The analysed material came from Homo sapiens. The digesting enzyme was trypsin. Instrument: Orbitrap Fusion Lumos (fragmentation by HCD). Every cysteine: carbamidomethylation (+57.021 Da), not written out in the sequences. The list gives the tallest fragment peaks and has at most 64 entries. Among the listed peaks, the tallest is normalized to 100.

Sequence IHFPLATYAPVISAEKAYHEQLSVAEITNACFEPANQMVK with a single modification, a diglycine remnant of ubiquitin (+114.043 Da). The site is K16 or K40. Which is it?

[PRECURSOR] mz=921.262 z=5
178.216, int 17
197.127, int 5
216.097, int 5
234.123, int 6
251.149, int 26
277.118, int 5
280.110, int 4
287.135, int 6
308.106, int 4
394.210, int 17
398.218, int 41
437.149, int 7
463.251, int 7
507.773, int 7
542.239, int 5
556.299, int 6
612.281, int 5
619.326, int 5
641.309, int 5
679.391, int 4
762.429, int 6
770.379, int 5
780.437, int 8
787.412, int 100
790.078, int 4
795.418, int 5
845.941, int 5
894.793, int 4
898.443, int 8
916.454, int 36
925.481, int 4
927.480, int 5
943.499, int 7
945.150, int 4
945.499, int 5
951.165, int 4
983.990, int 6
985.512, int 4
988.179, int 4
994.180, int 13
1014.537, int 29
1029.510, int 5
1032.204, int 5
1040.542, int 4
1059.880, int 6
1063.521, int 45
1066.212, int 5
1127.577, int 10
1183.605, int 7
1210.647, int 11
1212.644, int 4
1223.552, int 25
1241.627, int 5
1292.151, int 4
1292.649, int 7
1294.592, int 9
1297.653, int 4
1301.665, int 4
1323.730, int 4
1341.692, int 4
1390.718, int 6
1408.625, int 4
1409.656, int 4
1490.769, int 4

K16 accounts for y7 at 787.412, y8 at 916.454 and y9 at 1063.521, which K40 cannot do. Assigned site K16: IHFPLATYAPVISAEK(+114.04)AYHEQLSVAEITNACFEPANQMVK.

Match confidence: almost certain
Fragment matches:
197.127 → PV internal
216.097 → TN internal
251.149 → b2
277.118 → FE internal
280.110 → CF-CO internal
287.135 → TNA internal
308.106 → CF internal
394.210 → y7^2+
398.218 → b3
437.149 → CFE internal
463.251 → b8-H2O^2+
507.773 → b9^2+
542.239 → PANQM internal
556.299 → b10^2+
612.281 → y10^2+
619.326 → y5
641.309 → PANQMV internal
679.391 → b6
762.429 → b7-H2O
770.379 → y7-NH3
780.437 → b7
787.412 → y7
898.443 → y8-H2O
916.454 → y8
925.481 → b8-H2O
927.480 → b24^3+
943.499 → b8
951.165 → b25^3+
994.180 → b26^3+
1014.537 → b9
1063.521 → y9
1210.647 → b11
1223.552 → y10
1294.592 → y11
1323.730 → b12
1390.718 → b24^2+
1408.625 → y12
1490.769 → b26^2+